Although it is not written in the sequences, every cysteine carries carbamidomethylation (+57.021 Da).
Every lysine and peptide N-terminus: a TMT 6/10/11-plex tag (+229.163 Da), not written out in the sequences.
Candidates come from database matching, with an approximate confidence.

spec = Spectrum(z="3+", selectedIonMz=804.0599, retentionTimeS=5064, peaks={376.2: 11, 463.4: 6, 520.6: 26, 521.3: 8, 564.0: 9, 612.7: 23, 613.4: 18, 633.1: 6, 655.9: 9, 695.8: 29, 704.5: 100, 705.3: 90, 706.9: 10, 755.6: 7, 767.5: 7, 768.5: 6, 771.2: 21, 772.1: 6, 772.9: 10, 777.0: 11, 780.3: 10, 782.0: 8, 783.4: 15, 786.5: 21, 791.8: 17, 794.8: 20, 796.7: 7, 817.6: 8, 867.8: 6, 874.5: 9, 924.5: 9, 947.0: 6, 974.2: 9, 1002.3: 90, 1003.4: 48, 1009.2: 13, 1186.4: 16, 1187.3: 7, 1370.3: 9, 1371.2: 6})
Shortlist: {"M(ox)GPSSSPIPSPSPS(ph)PTDSK": 0.70, "M(ox)GPSSSPIPSPS(ph)PSPTDSK": 0.05}
The doubt is over which residue is modified.
Measured neutral mass: 2409.158 Da
Annotation, taking the likeliest candidate: {"y1": 376.2, "y7++": 520.6, "y9-H3PO4++ or y8++": 564.0, "y9++": 612.7, "b11-H2O++": 633.1, "y11-H3PO4++": 655.9, "y11-H2O++": 695.8, "y11++": 704.5, "precursor-H3PO4+++": 771.2, "b16-H3PO4++": 867.8, "b17++ or a8": 974.2, "b8": 1002.3, "b8 isotope": 1003.4, "b10": 1186.4, "b10 isotope": 1187.3, "b12": 1370.3, "b12 isotope": 1371.2}

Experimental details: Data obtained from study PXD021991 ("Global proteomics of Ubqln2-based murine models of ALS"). Organisms in this study: Homo sapiens and Mus musculus. Sample conditions: material: hippocampus; tmt channels: Ubqln2 knockout and wild type littermates mixed; method: TMT10-plex SPS-MS3, Orbitrap Fusion; fraction: 9. Proteins were digested with trypsin. MS/MS fragmentation: CID. Low-resolution MS/MS; allow 0.5 m/z on fragment masses.